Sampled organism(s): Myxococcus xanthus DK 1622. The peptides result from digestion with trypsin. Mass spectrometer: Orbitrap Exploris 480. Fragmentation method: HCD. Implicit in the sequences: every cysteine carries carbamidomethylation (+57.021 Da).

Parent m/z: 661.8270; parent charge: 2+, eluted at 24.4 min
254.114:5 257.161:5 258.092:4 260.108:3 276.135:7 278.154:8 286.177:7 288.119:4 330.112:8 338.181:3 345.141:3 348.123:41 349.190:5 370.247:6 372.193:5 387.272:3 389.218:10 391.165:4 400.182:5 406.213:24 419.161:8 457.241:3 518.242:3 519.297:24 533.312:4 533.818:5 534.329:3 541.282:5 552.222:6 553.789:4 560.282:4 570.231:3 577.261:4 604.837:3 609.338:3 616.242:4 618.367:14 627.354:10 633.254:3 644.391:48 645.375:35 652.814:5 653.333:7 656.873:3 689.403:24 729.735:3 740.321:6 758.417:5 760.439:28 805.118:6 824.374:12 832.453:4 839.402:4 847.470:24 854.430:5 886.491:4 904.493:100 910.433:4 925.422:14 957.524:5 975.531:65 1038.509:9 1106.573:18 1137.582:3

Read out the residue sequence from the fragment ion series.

Precursor m/z 661.8270, charge 2+, neutral mass 1321.639 Da.

Series: y; read from: C-terminus; start: water plus a proton (19.018):
y2 278.154: +259.136 = a gap (could be K + M, in either order)
y3 349.190: +71.036 = A
y4 406.213: +57.023 = G
y5 519.297: +113.084 = L/I
y6 618.367: +99.070 = V
y7 689.403: +71.036 = A
y8 760.439: +71.036 = A
y9 847.470: +87.031 = S
y10 904.493: +57.023 = G
y11 975.531: +71.038 = A
y12 1106.573: +131.042 = M
Last y ion to MH+: 216.07 = a gap (could be D + T, or E + S, in either order)

b series, N-terminal residue first, counted from a proton (1.007):
b(n) 348.123: +347.116 = a gap that this step does not resolve
b(n) 419.161: +71.038 = A

These singly charged ions give only part of the sequence: <gap 216.07>MAGSAAVLGA<gap 259.136>. L = Leu or Ile.

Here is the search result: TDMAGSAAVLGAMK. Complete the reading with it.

TD accounts for the 216.07 gap (calc. 216.075).
MK accounts for the 259.136 gap (calc. 259.135).
Whole peptide: calculated 1321.637 Da, measured 1321.639.

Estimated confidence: secure
Assigned peaks: internal-MAG 260.11, y2 278.15, b3-18 330.11, b3 348.12, y3 349.19, a4 391.17, y4 406.21, b4 419.16, y5 519.30, y12(2+) 553.79, b7-18 616.24, y6 618.37, y7 689.40, y8 760.44, y9 847.47, y10-18 886.49, y10 904.49, y11-18 957.52, y11 975.53, y12 1106.57
Likely co-fragmented peptide: SVVLTGAMTGMTR, charge 2, m/z 662.34; its peaks: b3 286.18, y8 824.37, y9 925.42, y10 1038.51, y11 1137.58